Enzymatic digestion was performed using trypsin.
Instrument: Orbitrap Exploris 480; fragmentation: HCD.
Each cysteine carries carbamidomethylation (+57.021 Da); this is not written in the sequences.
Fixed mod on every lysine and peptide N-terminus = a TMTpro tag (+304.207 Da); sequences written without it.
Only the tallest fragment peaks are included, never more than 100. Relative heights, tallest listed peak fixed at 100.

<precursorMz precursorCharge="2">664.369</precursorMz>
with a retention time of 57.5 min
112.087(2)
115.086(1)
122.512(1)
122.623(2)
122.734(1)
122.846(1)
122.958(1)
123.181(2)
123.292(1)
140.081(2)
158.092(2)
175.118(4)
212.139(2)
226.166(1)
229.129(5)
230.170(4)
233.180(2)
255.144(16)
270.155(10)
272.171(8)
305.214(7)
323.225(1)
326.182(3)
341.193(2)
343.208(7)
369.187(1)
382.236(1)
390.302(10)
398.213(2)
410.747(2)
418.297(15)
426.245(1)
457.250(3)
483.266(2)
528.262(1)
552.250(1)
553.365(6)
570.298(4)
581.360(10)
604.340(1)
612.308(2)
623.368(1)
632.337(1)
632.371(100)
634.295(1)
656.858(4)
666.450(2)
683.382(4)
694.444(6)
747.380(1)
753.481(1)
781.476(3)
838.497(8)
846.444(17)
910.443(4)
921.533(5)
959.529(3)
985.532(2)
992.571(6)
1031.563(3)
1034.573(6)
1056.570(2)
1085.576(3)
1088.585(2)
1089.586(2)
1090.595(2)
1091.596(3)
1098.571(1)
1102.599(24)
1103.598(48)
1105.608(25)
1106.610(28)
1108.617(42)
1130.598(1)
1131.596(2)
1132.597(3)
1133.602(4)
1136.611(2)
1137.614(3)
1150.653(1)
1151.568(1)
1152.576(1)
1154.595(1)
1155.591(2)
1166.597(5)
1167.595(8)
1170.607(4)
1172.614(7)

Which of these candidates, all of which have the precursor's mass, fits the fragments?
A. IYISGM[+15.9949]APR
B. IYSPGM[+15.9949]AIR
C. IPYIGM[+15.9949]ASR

IYISGM[+15.9949]APR, option A. b and y ions matched: 13 for A, 5 for B and 3 for C.

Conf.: high
What each peak is:
632.371 precursor-CH4SO²⁺
846.444 y_8-CH4SO
255.144 y_2-NH3
418.297 b_1
390.302 a_1
581.360 b_2
838.497 b_5
272.171 y_2
305.214 tag ion
343.208 y_3
553.365 a_2
694.444 b_3
992.571 b_7-CH4SO
921.533 b_6-CH4SO
175.118 y_1
570.298 y_6-CH4SO
910.443 y_8
683.382 y_7-CH4SO
326.182 y_3-NH3
781.476 b_4
985.532 b_6
666.450 a_3
483.266 y_5-CH4SO
158.092 y_1-NH3
112.087 immonium R-NH3
1056.570 b_7
634.295 y_6
753.481 a_4
747.380 y_7
426.245 y_4-CH4SO